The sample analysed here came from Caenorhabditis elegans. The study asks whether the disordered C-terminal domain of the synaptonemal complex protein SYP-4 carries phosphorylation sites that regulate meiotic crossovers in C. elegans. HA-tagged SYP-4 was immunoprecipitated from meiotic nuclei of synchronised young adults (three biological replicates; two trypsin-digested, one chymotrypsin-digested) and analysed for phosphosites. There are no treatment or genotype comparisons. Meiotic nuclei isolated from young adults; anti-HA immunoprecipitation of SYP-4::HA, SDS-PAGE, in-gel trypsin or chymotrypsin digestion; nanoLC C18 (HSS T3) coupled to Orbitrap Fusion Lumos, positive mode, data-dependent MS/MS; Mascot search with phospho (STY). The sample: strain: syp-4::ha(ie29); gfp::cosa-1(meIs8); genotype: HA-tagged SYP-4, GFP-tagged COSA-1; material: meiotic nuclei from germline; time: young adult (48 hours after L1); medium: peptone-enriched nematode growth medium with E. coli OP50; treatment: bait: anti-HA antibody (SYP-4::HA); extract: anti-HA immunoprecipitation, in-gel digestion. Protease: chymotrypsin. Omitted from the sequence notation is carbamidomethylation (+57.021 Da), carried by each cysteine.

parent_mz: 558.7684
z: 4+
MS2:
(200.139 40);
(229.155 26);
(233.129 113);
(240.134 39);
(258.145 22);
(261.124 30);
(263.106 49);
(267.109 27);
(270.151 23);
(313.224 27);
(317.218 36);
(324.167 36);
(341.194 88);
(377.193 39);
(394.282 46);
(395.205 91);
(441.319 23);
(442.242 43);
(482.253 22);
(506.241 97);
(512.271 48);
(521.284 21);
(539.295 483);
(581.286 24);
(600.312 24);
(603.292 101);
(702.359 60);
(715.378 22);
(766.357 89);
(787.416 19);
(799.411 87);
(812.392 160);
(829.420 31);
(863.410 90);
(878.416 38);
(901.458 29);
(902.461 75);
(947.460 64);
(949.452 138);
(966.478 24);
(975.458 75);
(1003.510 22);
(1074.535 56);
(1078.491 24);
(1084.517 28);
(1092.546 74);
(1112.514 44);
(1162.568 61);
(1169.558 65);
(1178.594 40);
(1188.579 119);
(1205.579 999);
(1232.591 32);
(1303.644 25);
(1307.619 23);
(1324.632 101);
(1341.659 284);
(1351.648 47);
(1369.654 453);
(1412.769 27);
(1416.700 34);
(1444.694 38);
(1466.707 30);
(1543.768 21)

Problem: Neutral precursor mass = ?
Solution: 2231.044 Da, the result of (m/z minus 1.00728) times 4.

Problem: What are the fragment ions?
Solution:
240.134: b2-H2O
258.145: b2
263.106: y2
341.194: internal-PSR
377.193: b3-H2O
395.205: b3
442.242: y4-CH4SO
506.241: y4
539.295: y5-CH4SO
603.292: y5
702.359: y6-CH4SO
766.357: y6
799.411: y7-CH4SO
863.410: y7
878.416: b7
1074.535: b9-H2O
1092.546: b9
1188.579: b10-H2O
1341.659: a11
1351.648: b11-H2O
1369.654: b11
1466.707: b12

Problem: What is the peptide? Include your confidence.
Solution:
#1 KEHPDRDLTNYPYPSRPM[+15.9949] | confident, 99%

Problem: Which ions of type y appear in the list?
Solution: y2, y4, y5, y6 and y7.

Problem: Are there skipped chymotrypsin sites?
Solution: The count is 1, after L8.